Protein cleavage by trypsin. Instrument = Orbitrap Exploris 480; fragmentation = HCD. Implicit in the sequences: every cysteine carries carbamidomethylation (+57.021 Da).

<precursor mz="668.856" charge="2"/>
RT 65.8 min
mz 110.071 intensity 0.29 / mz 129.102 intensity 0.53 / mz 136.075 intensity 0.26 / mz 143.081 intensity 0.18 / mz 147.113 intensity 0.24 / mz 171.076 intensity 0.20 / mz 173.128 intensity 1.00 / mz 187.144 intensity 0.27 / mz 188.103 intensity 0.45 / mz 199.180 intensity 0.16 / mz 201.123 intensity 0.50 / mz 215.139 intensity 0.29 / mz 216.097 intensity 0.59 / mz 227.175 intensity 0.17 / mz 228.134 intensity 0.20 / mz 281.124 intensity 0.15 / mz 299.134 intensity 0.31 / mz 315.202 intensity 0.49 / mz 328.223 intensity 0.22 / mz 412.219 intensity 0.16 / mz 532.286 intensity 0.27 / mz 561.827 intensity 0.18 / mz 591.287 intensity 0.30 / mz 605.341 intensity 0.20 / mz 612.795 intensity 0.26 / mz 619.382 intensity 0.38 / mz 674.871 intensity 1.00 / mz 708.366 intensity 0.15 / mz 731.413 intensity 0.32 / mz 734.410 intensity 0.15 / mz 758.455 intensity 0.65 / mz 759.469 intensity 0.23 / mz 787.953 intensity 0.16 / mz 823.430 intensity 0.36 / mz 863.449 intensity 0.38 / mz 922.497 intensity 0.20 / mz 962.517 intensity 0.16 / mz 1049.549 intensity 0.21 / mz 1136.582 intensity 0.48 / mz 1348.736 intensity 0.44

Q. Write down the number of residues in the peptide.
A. Length: 12 residues.

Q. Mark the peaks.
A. 147.113 y1; 619.382 y5; 734.410 y6; 863.449 y7; 962.517 y8; 1049.549 y9; 1136.582 y10; 201.123 b2; 129.102 y1-H2O; 173.128 a2; 136.075 imm(Y)

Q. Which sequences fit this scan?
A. SLSSVEDPVYLK 0.99

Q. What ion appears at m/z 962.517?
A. The ion y8 gives the peak at m/z 962.517; it corresponds to the last 8 residues (VEDPVYLK), charge 1+.

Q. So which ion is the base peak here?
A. m/z 173.128 represents a2, namely the first 2 residues (SL), charge 1+, minus CO.

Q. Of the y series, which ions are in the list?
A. y1, y5, y6, y7, y8, y9 and y10.